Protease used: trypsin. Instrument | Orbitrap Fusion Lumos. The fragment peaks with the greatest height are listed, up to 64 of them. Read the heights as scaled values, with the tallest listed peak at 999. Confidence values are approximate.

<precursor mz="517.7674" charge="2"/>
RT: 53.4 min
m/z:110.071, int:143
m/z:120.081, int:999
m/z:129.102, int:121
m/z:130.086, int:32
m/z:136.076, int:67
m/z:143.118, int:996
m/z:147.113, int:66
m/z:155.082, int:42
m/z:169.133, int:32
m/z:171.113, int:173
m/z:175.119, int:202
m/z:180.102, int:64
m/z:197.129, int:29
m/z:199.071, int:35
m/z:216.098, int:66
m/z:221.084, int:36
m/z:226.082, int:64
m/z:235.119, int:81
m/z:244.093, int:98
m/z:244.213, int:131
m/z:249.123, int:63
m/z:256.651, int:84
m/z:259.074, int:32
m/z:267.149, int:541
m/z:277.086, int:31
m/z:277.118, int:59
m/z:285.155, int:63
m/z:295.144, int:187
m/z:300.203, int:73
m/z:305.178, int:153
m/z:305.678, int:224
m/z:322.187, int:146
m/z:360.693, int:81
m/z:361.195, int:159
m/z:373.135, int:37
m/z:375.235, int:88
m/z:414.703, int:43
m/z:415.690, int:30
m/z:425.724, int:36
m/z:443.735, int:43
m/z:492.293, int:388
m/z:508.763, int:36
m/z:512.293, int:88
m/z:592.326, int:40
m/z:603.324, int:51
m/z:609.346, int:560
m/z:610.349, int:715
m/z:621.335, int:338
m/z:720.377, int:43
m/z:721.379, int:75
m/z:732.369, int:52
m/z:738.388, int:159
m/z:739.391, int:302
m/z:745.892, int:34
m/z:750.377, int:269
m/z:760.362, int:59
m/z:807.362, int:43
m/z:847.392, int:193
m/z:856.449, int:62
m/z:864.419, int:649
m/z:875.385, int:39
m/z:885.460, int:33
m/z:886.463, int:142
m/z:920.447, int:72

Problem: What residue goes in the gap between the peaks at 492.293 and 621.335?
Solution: The gap equals 129.042 and corresponds to glutamate (E), which has a residue mass of 129.043.

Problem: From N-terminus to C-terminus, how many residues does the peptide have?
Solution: 9 amino acid residues.

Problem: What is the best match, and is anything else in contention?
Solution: {"GINEEGIFR": "confident, 99%"}

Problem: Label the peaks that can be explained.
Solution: immonium F = 120.081 | a2+ = 143.118 | y7+ = 864.419 | y4+ = 492.293 | y5+ = 621.335 | y6+ = 750.377 | y1+ = 175.119 | y7-NH3+ = 847.392 | b2+ = 171.113 | y2+ = 322.187 | internal NE = 244.093 | internal NE-CO = 216.098 | internal NE-H2O = 226.082 | b3+ = 285.155 | y6-H2O+ = 732.369 | y5-H2O+ = 603.324 | internal NEE = 373.135 | precursor-H2O++ = 508.763

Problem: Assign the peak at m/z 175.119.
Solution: The peak at m/z 175.119 is y1+: the last residue (R), charge 1+.

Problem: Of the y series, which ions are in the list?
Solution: y1, y2, y4, y5, y6 and y7.